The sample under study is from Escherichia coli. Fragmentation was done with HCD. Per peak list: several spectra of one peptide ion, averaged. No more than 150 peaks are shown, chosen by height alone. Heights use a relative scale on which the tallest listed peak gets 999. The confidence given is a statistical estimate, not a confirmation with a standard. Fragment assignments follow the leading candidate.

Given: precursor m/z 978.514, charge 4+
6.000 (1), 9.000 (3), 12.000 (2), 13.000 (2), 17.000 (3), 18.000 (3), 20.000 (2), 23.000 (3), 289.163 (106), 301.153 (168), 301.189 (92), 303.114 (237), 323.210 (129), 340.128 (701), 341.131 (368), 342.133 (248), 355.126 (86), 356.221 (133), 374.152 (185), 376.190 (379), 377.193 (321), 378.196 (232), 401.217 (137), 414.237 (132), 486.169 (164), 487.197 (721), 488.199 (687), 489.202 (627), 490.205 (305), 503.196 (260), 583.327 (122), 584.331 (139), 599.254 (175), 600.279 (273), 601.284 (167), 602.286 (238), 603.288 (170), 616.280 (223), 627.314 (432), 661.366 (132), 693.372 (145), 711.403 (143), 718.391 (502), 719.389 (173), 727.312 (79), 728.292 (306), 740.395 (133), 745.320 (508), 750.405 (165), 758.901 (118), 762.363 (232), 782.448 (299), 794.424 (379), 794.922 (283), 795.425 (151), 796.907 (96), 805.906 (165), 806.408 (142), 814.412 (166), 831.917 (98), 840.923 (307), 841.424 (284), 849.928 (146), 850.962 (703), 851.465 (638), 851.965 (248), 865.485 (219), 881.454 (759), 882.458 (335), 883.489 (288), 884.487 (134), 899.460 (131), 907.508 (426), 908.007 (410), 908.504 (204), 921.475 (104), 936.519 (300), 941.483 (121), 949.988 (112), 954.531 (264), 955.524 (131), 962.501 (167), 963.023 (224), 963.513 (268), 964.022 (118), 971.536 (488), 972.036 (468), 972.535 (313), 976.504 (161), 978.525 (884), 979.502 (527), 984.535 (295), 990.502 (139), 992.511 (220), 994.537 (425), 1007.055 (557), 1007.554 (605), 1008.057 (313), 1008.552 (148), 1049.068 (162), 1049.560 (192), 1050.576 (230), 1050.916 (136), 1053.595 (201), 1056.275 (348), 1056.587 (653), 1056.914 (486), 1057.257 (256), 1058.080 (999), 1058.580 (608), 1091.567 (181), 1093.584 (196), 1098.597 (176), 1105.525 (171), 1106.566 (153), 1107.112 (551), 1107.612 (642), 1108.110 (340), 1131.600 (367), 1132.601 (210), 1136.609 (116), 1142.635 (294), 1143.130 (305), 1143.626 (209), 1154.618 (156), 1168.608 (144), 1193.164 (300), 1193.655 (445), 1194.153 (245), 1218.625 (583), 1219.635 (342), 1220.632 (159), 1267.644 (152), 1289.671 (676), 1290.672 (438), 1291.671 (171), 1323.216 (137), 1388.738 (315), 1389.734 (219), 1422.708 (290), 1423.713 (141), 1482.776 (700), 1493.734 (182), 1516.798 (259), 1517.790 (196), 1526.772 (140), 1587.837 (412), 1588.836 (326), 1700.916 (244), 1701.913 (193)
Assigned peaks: 289.163 [y2], 301.153 [internal TAQ], 303.114 [b3], 323.210 [internal PPK], 374.152 [b4], 414.237 [internal TAQI], 486.169 [b5-NH3], 503.196 [b5], 599.254 [b6-NH3], 616.280 [b6], 661.366 [y6], 718.391 [y7], 719.389 [y7 isotope], 727.312 [b7-H2O], 728.292 [b7-NH3], 745.320 [b7], 758.901 [y14++], 794.424 [y15++], 794.922 [y15++ isotope], 795.425 [y15++ 2nd isotope], 814.412 [b16++], 840.923 [b17-H2O++], 841.424 [b17-H2O++ isotope], 849.928 [b17++], 850.962 [y16++], 851.465 [y16++ isotope], 851.965 [y16++ 2nd isotope], 881.454 [y8], 882.458 [y8 isotope], 899.460 [b18++], 907.508 [y17++], 908.007 [y17++ isotope], 908.504 [y17++ 2nd isotope], 941.483 [b19-NH3++], 949.988 [b19++], 963.023 [y18-NH3++], 963.513 [y18-NH3++ isotope], 964.022 [y18-NH3++ 2nd isotope], 971.536 [y18++], 972.036 [y18++ isotope], 972.535 [y18++ 2nd isotope], 978.525 [precursor++++], 994.537 [y9], 1007.055 [y19++], 1007.554 [y19++ isotope], 1008.057 [y19++ 2nd isotope], 1008.552 [y19++ 3rd isotope], 1049.068 [y20-NH3++], 1049.560 [y20-NH3++ isotope], 1098.597 [y21-NH3++], 1107.112 [y21++], 1107.612 [y21++ isotope], 1108.110 [y21++ 2nd isotope], 1131.600 [y10], 1132.601 [y10 isotope], 1142.635 [y22++], 1143.130 [y22++ isotope], 1143.626 [y22++ 2nd isotope], 1193.164 [y23++], 1193.655 [y23++ isotope], 1194.153 [y23++ 2nd isotope], 1218.625 [y11], 1219.635 [y11 isotope], 1220.632 [y11 2nd isotope], 1267.644 [b12], 1289.671 [y12], 1290.672 [y12 isotope], 1291.671 [y12 2nd isotope], 1388.738 [y13], 1389.734 [y13 isotope], 1516.798 [y14], 1517.790 [y14 isotope], 1526.772 [b15], 1587.837 [y15], 1588.836 [y15 isotope], 1700.916 [y16], 1701.913 [y16 isotope]
Interpretation: MGNAEIEPPKSISTATAVTAQIIAQVASHIYGGTTINR
Confidence: 99%
PTMs: none | Calculated mass: 3910.0259 Da | Protein match: Anaerobic ribonucleoside-triphosphate reductase (nrdD, P28903) | Position in protein: 190-227 | Taxon: Escherichia coli